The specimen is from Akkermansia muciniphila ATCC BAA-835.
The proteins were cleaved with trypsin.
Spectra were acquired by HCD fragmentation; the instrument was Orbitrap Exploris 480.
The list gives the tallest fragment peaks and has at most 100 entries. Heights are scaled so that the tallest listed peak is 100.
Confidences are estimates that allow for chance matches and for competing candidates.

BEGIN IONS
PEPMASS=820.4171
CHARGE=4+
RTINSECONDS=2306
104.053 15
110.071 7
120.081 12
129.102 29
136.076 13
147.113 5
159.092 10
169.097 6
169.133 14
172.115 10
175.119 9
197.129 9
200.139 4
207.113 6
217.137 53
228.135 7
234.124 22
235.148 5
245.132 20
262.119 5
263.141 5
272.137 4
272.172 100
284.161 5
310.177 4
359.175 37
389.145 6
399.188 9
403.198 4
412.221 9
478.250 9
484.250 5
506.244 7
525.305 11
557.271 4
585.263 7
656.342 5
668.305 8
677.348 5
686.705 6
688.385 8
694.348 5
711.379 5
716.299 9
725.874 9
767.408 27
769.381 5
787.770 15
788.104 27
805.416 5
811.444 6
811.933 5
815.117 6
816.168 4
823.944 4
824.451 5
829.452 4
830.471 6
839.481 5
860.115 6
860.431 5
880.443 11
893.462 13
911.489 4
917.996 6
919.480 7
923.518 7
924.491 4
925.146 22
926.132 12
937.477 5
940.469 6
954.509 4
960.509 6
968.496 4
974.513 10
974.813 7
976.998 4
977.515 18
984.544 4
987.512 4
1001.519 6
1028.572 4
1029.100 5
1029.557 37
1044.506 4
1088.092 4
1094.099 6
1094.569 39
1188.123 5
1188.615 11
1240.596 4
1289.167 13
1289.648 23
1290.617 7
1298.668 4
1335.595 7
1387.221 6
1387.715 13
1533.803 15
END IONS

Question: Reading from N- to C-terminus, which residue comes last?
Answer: K = lysine.

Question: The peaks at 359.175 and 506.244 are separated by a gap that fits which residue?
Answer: The observed gap, 147.069, agrees with the residue mass of phenylalanine (F), 147.068.

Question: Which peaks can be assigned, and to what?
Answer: [(147.113, "y1 +K"), (310.177, "y2 +Y"), (525.305, "y4 +SK"), (711.379, "y5 +W"), (839.481, "y6 +K"), (954.509, "y7 +D"), (1533.803, "y13"), (767.408, "y13 2+"), (823.944, "y14 2+ +I"), (923.518, "y16 2+ +AK"), (1029.557, "y18 2+ +PD"), (686.705, "y18 3+"), (1188.123, "y20 2+ +WM"), (1387.221, "y24 2+"), (925.146, "y24 3+"), (245.132, "b2 +MI"), (359.175, "b3 +N"), (506.244, "b4 +F"), (129.102, "y1-H2O"), (694.348, "y5-NH3"), (937.477, "y7-NH3"), (217.137, "a2"), (478.250, "a4"), (816.168, "precursor-NH3 4+"), (284.161, "PVS internal"), (389.145, "SDW internal"), (399.188, "PVSD internal"), (412.221, "PDAK internal"), (104.053, "Imm-M"), (120.081, "Imm-F"), (136.076, "Imm-Y"), (159.092, "Imm-W"), (824.451, "y14 2+ isotope"), (1188.615, "y20 2+ isotope"), (1387.715, "y24 2+ isotope")]

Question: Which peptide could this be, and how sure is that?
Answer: MINFPVSDWMPDAKIPSGPIQDKWSKYK, probability 99%

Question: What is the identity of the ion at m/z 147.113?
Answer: m/z: 147.113 | Ion: y1 | Description: the last residue (K), charge 1+

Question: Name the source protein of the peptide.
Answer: succinate dehydrogenase (Amuc_0985, B2UQS9), residues 1 to 28.